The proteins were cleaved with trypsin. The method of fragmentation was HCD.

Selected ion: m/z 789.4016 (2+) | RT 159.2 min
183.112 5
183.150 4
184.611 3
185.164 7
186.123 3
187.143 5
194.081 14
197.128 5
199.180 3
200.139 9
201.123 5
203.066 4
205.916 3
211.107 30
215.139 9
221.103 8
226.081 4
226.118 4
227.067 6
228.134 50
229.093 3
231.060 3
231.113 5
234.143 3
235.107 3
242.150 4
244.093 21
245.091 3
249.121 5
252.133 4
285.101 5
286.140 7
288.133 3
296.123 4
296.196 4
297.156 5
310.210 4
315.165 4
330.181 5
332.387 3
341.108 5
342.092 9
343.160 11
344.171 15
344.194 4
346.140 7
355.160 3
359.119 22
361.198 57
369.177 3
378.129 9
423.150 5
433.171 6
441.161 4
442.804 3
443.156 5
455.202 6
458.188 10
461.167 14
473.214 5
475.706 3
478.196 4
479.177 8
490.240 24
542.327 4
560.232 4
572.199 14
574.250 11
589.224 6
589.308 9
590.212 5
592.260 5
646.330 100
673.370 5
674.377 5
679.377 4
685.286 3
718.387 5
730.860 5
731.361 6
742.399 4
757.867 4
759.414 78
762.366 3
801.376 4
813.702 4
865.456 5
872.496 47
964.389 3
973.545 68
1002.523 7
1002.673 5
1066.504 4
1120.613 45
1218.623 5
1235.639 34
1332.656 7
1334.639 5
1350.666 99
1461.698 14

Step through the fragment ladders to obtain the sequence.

From precursor m/z 789.4016 and charge 2+, the neutral mass comes to 1576.789 Da.

y series (read from the C-terminus; start 19.018, water plus a proton):
y2 361.198: +342.180 = a gap consistent with R + W
y3 490.240: +129.042 = E
y4 589.308: +99.068 = V
y5 646.330: +57.022 = G
y6 759.414: +113.084 = L/I
y7 872.496: +113.082 = L/I
y8 973.545: +101.049 = T
y9 1120.613: +147.068 = F
y10 1235.639: +115.026 = D
y11 1350.666: +115.027 = D
From the last y ion up to MH+: 227.13 = a gap consistent with A + R, or L/I + N, or Q + V

b series, read from the N-terminus, starting from a proton (1.007):
b2 228.134: +227.127 = a gap consistent with A + R, or L/I + N, or Q + V
b3 343.160: +115.026 = D
b4 458.188: +115.028 = D

Putting the steps together: (227.127 Da)DDFTLLGVE(342.180 Da). This is not a full sequence. Leu and Ile weigh the same, so both are written L.

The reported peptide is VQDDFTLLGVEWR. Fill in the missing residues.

- VQ: calculated 227.127, observed 227.127
- WR: calculated 342.180, observed 342.180
The peptide's calculated mass is 1576.789 Da.

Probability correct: 99%
Peak labels: 187.143 = internal-TL-CO, 197.128 = internal-TL-H2O, 200.139 = a2, 203.066 = internal-DD-CO, 211.107 = b2-NH3, 215.139 = internal-TL, 228.134 = b2, 231.060 = internal-DD, 231.113 = internal-FT-H2O, 244.093 = internal-QD, 249.121 = internal-FT, 286.140 = internal-GVE, 315.165 = a3, 343.160 = b3, 344.171 = y2-NH3, 359.119 = internal-QDD, 361.198 = y2, 378.129 = internal-DDF, 441.161 = b4-NH3, 458.188 = b4, 473.214 = y3-NH3, 479.177 = internal-DDFT, 490.240 = y3, 589.308 = y4, 646.330 = y5, 730.860 = y12-H2O++, 731.361 = y12-H2O++ iso1, 759.414 = y6, 801.376 = b7-H2O, 872.496 = y7, 973.545 = y8, 1120.613 = y9, 1218.623 = y10-NH3, 1235.639 = y10, 1332.656 = y11-H2O, 1350.666 = y11, 1461.698 = y12-NH3